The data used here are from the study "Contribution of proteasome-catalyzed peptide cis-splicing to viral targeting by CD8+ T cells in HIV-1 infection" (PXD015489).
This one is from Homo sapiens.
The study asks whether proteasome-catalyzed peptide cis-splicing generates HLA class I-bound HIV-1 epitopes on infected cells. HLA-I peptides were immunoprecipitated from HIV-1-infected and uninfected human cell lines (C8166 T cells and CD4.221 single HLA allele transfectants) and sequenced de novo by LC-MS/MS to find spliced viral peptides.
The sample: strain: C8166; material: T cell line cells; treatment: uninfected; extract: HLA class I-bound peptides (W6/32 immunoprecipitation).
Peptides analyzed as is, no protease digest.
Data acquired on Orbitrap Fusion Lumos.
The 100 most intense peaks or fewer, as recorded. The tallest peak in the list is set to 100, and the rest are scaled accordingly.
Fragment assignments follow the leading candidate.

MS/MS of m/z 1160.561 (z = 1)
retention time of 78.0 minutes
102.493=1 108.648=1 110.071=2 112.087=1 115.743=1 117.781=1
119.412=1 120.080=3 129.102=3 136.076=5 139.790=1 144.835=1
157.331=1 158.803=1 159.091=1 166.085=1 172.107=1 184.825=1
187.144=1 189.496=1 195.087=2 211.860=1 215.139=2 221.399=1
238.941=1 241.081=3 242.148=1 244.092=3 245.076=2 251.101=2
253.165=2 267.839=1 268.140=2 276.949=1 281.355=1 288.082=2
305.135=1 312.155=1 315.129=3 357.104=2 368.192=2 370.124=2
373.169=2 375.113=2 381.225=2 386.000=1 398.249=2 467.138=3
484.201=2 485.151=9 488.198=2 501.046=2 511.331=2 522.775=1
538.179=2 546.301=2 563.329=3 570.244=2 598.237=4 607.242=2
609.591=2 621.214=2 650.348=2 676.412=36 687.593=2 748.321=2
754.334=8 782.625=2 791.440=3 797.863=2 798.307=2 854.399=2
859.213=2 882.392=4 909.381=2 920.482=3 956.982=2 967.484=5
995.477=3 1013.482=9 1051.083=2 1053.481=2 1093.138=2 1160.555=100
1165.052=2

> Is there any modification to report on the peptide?
Yes. To be listed: cyclisation to pyroglutamate on the N-terminus.

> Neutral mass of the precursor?
Evaluating 1 × (m/z − 1.00728) gives 1159.554 Da.

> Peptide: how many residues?
The peptide has 9 residues.

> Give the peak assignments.
- y1, 166.085
- y4, 563.329
- y5, 676.412
- y6, 791.440
- y7, 920.482
- b2, 241.081
- b3, 370.124
- b4, 485.151
- b5, 598.237
- b6, 754.334
- b7, 882.392
- b8, 995.477
- y4-NH3, 546.301
- b4-H2O, 467.138
- a7, 854.399
- a8, 967.484
- parent, 1160.555
- QI internal, 242.148
- ED internal, 245.076
- LRQ internal, 398.249
- LRQI internal, 511.331
- R-NH3 immonium, 112.087
- F immonium, 120.080

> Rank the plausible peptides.
(pyro)-QEEDLRQIF
Probability: 99%